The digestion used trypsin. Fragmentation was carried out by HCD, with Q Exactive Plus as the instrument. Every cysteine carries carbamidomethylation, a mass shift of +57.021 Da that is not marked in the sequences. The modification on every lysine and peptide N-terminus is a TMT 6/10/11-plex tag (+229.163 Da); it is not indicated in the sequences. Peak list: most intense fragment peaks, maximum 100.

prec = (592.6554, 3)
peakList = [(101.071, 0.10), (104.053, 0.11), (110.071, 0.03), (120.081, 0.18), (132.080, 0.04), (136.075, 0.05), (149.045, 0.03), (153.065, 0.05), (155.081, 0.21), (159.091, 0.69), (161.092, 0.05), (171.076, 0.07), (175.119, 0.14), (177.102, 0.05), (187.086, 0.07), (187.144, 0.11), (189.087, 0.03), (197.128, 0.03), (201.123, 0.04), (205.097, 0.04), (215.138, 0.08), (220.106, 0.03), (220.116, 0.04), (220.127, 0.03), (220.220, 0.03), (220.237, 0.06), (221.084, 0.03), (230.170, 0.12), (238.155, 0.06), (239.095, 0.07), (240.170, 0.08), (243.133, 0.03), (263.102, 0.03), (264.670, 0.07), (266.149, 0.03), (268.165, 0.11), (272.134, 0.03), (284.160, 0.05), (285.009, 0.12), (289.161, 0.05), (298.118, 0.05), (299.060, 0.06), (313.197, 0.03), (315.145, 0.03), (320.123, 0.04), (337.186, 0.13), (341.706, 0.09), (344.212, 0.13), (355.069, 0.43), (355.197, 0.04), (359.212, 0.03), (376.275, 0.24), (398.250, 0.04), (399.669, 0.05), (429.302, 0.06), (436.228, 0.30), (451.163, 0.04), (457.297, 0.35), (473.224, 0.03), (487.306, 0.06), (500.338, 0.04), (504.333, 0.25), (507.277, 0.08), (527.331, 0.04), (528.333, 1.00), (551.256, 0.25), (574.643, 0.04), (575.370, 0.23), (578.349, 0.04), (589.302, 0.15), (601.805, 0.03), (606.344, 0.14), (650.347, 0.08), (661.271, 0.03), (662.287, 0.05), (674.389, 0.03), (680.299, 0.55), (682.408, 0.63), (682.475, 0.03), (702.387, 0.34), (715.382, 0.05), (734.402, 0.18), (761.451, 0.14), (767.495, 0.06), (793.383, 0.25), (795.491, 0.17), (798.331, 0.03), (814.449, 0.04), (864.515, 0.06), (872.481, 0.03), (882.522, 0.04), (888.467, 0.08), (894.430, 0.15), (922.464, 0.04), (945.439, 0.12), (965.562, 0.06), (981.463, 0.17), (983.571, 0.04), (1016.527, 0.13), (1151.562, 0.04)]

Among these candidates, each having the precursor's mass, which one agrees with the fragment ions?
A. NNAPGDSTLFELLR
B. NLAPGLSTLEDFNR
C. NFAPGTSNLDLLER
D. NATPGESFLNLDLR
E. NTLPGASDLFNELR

Option: B; peptide: NLAPGLSTLEDFNR.

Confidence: 99%
Peak identities: y1 = 175.119; y2 = 289.161; y3 = 436.228; y4 = 551.256; y5 = 680.299; y6 = 793.383; y7 = 894.430; y8 = 981.463; y10 = 1151.562; b1 = 344.212; b2 = 457.297; b3 = 528.333; b5 = 682.408; b6 = 795.491; b7 = 882.522; b8 = 983.571; y2-17 = 272.134; y5-18 = 662.287; b7-18 = 864.515; b8-18 = 965.562; a2 = 429.302; a3 = 500.338; a6 = 767.495; int(PG) = 155.081; int(ST-28) = 161.092; int(ST-18) = 171.076; int(TL-28) = 187.144; int(ST) = 189.087; int(TL-18) = 197.128; int(LS) = 201.123; int(TL) = 215.138; int(LE) = 243.133; int(DF) = 263.102; int(PGL) = 268.165; int(PGLS) = 355.197; imm. F = 120.081; cleaved tag = 230.170